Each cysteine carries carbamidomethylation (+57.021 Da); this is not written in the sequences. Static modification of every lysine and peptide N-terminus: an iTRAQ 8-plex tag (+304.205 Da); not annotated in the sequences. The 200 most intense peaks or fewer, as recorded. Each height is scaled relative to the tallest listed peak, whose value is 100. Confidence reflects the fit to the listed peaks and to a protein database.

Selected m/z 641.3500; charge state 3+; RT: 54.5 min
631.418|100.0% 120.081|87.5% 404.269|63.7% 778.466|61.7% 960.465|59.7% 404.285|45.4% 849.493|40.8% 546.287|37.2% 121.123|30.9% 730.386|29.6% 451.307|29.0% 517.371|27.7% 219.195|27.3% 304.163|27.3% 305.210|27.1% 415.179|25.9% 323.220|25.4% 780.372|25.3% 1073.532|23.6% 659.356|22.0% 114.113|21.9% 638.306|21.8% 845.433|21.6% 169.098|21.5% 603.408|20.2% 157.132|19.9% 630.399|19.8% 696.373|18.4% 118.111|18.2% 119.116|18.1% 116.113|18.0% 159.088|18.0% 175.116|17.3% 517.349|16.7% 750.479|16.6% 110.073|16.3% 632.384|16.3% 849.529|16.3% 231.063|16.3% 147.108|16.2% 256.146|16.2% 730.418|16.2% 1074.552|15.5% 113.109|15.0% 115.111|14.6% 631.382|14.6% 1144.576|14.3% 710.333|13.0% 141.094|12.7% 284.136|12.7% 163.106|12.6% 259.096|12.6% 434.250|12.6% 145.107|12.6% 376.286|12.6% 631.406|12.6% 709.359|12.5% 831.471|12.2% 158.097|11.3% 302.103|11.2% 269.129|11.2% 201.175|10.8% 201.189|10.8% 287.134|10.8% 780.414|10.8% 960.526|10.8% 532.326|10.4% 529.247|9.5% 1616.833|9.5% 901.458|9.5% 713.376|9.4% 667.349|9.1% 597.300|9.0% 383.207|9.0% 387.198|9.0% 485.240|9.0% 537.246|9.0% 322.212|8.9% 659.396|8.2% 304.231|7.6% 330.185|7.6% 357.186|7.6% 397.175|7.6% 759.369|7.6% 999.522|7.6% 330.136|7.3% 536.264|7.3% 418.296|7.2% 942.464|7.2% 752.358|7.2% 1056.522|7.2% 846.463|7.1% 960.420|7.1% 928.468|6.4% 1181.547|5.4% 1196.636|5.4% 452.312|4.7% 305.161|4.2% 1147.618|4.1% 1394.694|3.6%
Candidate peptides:
1. VLNFAIDDAILEER (99%)
Mods: only the fixed ones | Calculated monoisotopic mass: 1921.0463 Da
Explained peaks: 175.116 -> y1, 304.163 -> y2, 546.287 -> y4, 330.185 -> y5++, 730.418 -> y6, 845.433 -> y7, 960.465 -> y8, 1073.532 -> y9, 1144.576 -> y10, 404.285 -> b1, 517.371 -> b2, 631.418 -> b3, 778.466 -> b4, 849.529 -> b5, 287.134 -> y2-NH3, 713.376 -> y6-NH3, 942.464 -> y8-H2O, 1056.522 -> y9-NH3, 376.286 -> a1, 603.408 -> a3, 750.479 -> a4, 415.179 -> internal AIDD, 305.210 -> intact tag, 113.109 -> reporter, 114.113 -> reporter, 115.111 -> reporter, 116.113 -> reporter, 118.111 -> reporter, 119.116 -> reporter

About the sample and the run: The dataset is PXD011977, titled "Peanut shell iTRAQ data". The sample is from Arachis hypogaea. Experimental condition: run type: fraction series; material: shell; extract: high-pH reversed-phase peptide fraction; itraq channels: mixed treatment conditions. Enzyme used for proteolysis: trypsin. Spectrometer: TripleTOF 5600.